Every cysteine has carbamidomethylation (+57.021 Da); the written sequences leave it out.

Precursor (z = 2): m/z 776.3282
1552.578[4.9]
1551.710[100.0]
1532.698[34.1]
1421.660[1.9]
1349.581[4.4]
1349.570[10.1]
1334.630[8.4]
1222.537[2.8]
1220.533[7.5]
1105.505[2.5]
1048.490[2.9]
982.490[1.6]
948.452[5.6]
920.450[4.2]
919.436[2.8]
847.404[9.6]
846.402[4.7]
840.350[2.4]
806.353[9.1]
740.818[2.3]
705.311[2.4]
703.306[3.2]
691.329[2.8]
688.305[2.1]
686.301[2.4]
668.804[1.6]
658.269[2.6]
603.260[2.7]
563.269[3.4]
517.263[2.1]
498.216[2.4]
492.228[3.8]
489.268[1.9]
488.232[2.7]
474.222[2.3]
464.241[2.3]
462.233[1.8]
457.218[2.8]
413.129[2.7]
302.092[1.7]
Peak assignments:
492.228,y4
563.269,y5 +A
691.329,y6 +Q
806.353,y7 +D
919.436,y8 +I
1048.490,y9 +E
1105.505,y10 +G
1220.533,y11 +N(+0.98)
1349.570,y12 +E
740.818,y13^2+ +M
474.222,y4-18
Candidate sequences: {"AMEN(+0.98)GEIDQASEEK": "99%"}
Mods: deamidation on N4 | Theoretical neutral mass: 1550.6406 Da | Matched intensity: 18% | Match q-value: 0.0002 | Protein match: Oxysterol-binding protein-related protein 1 (OSBPL1A, Q9BXW6) | Position in protein: 880-893 | Stretches of unproven order: S11-K14

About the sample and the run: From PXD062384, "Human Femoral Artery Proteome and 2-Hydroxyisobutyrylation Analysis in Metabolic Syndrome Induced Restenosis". Organism of origin: Homo sapiens. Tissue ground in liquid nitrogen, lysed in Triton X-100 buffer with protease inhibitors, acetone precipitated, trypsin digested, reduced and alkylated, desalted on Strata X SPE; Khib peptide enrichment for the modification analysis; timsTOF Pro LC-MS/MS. Enzyme: trypsin. Instrument used: timsTOF Pro. These are deconvoluted peaks, so an ion of higher charge, the precursor included, can appear at its 1+ m/z.